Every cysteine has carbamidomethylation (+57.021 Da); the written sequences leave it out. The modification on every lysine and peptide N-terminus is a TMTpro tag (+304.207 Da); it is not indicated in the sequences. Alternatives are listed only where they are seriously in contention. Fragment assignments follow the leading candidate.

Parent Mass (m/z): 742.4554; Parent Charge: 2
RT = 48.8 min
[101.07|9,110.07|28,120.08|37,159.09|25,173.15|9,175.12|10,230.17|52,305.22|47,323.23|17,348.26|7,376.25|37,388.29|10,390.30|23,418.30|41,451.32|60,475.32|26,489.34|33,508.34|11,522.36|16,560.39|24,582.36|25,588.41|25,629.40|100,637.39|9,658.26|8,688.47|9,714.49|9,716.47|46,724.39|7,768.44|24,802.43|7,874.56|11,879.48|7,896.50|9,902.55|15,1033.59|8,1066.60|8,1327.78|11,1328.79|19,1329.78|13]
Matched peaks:
mz,ion
451.32,y1 +K
582.36,y2 +M
768.44,y3 +W
896.50,y4 +Q
1066.60,y6 +GL
418.30,b1 +L
475.32,b2 +G
588.41,b3 +L
716.47,b4 +Q
902.55,b5 +W
1033.59,b6 +M
879.48,y4-17
390.30,a1
688.47,a4
101.07,imm. Q
159.09,imm. W
305.22,tag ion
Leading candidate: LGLQWMK
Estimated confidence: very high
Precursor mass error: +5.7 ppm
Bonds covered: 6 of 6
Source protein: Probable proline--tRNA ligase, mitochondrial (Pars2, Q8CFI5)
Residues: 237-243
Precursor neutral mass: 1482.896 Da

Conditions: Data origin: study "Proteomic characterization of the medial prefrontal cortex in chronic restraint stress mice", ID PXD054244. The sample was sourced from Mus musculus. Sample conditions: material: medial prefrontal cortex. Proteins were proteolysed with trypsin. Acquired on Orbitrap Fusion Lumos.